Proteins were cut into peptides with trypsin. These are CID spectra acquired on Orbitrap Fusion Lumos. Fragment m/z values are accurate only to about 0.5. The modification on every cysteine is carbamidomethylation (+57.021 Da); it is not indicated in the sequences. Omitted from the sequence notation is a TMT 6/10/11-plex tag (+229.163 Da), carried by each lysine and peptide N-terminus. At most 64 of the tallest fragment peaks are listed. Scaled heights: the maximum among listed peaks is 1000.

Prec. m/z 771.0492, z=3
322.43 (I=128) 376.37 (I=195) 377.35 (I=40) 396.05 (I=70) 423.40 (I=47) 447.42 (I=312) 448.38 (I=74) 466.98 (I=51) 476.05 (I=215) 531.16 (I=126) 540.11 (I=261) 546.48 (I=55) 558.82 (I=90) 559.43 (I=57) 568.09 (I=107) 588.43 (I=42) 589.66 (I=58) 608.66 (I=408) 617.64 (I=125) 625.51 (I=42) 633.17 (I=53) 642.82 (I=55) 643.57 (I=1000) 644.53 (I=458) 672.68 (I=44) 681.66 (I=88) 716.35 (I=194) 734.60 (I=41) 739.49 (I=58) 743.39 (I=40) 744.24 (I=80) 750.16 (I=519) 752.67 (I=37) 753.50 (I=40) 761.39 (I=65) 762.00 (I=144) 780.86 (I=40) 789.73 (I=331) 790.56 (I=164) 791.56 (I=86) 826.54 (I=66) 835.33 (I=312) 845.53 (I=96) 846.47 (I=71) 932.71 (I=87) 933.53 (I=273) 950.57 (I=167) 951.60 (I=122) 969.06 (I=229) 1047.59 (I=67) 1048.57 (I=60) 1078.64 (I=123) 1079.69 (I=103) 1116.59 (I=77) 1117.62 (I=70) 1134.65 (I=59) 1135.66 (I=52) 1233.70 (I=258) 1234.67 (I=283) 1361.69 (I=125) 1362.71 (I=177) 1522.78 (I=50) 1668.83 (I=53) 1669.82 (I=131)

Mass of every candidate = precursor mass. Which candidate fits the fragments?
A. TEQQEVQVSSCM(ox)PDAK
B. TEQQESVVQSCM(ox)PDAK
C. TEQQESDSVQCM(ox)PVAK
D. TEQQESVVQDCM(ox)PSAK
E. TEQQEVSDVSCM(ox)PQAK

C, which is TEQQESDSVQCM(ox)PVAK. For the b and y ions, the match counts are 5 for A, 6 for B, 22 for C, 6 for D and 6 for E.

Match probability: 0.99
Labelled peaks: 322.43 is y4(2+), 376.37 is y1, 377.35 is y1 M+1, 396.05 is y5(2+), 447.42 is y2, 448.38 is y2 M+1, 476.05 is y6(2+), 540.11 is y7(2+), 546.48 is y3, 558.82 is b8-H2O(2+), 568.09 is b8(2+), 588.43 is b3, 589.66 is y8(2+), 608.66 is b9-H2O(2+), 617.64 is b9(2+), 625.51 is y4-H2O, 633.17 is y9(2+), 643.57 is y4, 644.53 is y4 M+1, 681.66 is b10(2+) or y10-H2O(2+), 716.35 is b4, 761.39 is b11(2+), 789.73 is y12-H2O(2+), 790.56 is y5, 791.56 is y5 M+1, 835.33 is b12(2+), 845.53 is b5, 950.57 is y6, 951.60 is y6 M+1, 1047.59 is b7, 1078.64 is y7, 1079.69 is y7 M+1, 1116.59 is b8-H2O, 1134.65 is b8, 1135.66 is b8 M+1, 1233.70 is b9, 1361.69 is b10, 1362.71 is y10-NH3, 1668.83 is b12